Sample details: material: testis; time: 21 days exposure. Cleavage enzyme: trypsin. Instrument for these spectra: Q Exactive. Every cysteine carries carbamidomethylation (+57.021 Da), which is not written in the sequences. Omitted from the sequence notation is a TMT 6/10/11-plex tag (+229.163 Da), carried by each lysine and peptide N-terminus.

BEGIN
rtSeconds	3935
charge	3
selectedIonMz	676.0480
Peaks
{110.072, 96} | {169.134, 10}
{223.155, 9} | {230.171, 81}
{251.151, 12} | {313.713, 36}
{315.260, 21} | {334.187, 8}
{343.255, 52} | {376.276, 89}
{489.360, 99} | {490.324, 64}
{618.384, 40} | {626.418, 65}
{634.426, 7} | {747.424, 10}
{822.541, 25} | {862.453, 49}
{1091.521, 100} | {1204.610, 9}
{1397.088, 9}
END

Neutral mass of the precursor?
2025.122 Da; that is (m/z − 1.00728) times 3.

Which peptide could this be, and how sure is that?
#1 LFQEDNDLPVHLK | 0.99

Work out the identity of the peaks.
376.28: y1
489.36: y2
626.42: y3
313.71: y3^2+
822.54: y5
343.26: b1
490.32: b2
618.38: b3
747.42: b4
862.45: b5
1091.52: b7
1204.61: b8
315.26: a1
223.16: int(HL-CO)
251.15: int(HL)
334.19: int(PVH)
110.07: imm. H
230.17: tag ion

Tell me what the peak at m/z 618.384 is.
That's b3 at m/z 618.384, in other words the first 3 residues (LFQ), charge 1+.

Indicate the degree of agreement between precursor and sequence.
Theoretical m/z 676.0506; mass error -3.9 ppm.

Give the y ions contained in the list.
y1, y2, y3 and y5.